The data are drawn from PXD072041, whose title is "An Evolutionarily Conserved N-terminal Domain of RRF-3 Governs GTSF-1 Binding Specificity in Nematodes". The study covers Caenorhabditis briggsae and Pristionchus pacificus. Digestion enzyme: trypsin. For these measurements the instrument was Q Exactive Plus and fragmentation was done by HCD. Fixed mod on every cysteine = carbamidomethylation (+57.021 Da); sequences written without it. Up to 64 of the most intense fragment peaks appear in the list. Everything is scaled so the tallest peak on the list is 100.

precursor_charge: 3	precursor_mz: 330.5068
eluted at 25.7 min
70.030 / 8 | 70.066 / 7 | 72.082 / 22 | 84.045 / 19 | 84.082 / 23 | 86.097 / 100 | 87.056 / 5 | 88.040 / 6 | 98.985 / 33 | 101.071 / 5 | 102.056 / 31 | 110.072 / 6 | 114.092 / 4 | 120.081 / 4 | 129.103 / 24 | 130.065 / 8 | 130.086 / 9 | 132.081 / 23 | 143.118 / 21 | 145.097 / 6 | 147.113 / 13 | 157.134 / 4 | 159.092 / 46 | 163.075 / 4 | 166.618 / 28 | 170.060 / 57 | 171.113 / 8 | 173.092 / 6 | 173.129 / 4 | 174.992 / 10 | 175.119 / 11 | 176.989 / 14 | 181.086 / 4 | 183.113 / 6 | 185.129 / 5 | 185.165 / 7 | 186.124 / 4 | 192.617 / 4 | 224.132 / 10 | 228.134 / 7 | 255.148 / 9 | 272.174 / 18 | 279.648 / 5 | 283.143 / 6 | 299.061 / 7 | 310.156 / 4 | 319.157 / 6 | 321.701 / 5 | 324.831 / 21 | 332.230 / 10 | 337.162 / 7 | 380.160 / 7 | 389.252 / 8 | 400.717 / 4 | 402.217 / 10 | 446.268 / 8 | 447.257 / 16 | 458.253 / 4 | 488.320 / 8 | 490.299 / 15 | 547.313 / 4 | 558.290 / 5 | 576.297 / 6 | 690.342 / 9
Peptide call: WLNEN(deam)GKK, probability 99%
Formula: C44H68N12O14
Error: +0.8 ppm
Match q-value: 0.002
Protein match: Adenosylhomocysteinase (WBGene00098918, A0A454Y0T2)
Residues: 310-317
Species: Pristionchus pacificus
Measured neutral mass: 988.499 Da
Peak labels: Imm-E-H2O 84.045, Imm-K-NH3 84.082, Imm-L/I 86.097, Imm-N 87.056, Imm-E 102.056, y1-H2O 129.103, y1-NH3 130.086, y1 147.113, Imm-W 159.092, y3^2+ 166.618, y4^2+ 224.132, a2 272.174, y5-H2O^2+ 279.648, p-NH3^3+ 324.831, y3 332.230, y6-NH3^2+ 337.162, y7^2+ 402.217, y4 447.257, y5-H2O 558.290, y5 576.297, y6 690.342